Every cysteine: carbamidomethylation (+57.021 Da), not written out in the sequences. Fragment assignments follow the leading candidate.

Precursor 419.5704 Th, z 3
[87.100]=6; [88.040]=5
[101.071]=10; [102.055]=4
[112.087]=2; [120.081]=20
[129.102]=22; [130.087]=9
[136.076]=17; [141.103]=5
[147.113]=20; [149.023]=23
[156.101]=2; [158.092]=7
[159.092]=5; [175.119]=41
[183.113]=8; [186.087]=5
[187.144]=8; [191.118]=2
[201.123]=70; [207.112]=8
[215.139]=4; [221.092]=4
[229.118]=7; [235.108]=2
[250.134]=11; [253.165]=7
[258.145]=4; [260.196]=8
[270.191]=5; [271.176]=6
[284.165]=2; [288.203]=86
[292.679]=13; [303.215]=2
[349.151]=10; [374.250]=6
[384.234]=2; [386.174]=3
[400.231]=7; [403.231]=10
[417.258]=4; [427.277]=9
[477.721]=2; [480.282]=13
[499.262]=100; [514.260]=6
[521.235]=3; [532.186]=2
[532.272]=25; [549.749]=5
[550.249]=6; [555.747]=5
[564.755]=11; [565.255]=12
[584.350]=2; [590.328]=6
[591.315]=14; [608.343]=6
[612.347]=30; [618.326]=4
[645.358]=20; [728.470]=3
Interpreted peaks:
- 175.119: y1 +R
- 288.203: y2 +L
- 403.231: y3 +D
- 532.272: y4 +E
- 645.358: y5 +I
- 270.191: b2 +IR
- 384.234: b3 +N
- 499.262: b4 +D
- 250.134: b4++
- 612.347: b5 +I
- 158.092: y1-NH3
- 271.176: y2-NH3
- 514.260: y4-H2O
- 253.165: b2-NH3
- 584.350: a5
- 201.123: DI-CO internal
- 229.118: DI internal
- 88.040: imm. D
- 102.055: imm. E
- 112.087: imm. R-NH3
Proposed sequence: IRNDIIEDLR (probable, 95%); or IRNDLIEDLR (outside chance, 5%)
The sequence fits with Ile and with Leu.
Matched intensity: 57%
Measured neutral mass: 1255.689 Da
Order not fixed by the main ion series: I1-R2

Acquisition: The origin of the sample is Dreissena polymorpha. The proteins had been digested by trypsin. These spectra were measured on Q Exactive HF.